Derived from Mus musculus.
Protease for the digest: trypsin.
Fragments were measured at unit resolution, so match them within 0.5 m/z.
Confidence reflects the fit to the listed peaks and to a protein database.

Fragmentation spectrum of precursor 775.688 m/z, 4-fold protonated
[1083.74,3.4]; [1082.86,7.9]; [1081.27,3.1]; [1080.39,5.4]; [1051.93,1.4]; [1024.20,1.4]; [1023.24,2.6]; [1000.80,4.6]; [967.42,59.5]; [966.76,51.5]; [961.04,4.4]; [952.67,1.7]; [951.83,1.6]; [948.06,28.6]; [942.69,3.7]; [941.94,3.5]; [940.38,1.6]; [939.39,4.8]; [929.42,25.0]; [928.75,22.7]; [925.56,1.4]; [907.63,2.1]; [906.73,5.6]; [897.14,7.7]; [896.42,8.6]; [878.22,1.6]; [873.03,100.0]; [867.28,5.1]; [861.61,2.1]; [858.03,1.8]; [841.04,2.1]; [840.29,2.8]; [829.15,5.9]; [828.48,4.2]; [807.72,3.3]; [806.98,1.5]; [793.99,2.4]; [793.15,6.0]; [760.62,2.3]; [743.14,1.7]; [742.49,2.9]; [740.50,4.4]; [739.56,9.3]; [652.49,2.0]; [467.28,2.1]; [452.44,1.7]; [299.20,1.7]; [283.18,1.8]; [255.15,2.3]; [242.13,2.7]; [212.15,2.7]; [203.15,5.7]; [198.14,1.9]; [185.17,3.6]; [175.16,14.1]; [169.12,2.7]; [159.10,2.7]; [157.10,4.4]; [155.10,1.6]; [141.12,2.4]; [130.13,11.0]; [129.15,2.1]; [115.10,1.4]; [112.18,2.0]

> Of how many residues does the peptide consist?
A total of 32 residues.

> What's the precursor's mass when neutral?
Mass (neutral) 3098.723 Da, computed as (m/z − 1.00728) × 4.

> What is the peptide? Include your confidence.
TTGGPAPVVRPAIAGVATTTSLRADSPPAVIR - high

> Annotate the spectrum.
157.10 y1-H2O
175.16 y1
185.17 b2-H2O
203.15 b2
242.13 b3-H2O
467.28 b6-H2O
739.56 y7
740.50 y7 isotope
742.49 y14++
793.15 y15++
828.48 y16++
896.42 y27+++
906.73 y18++
928.75 y28+++
966.76 y30+++
1082.86 y22++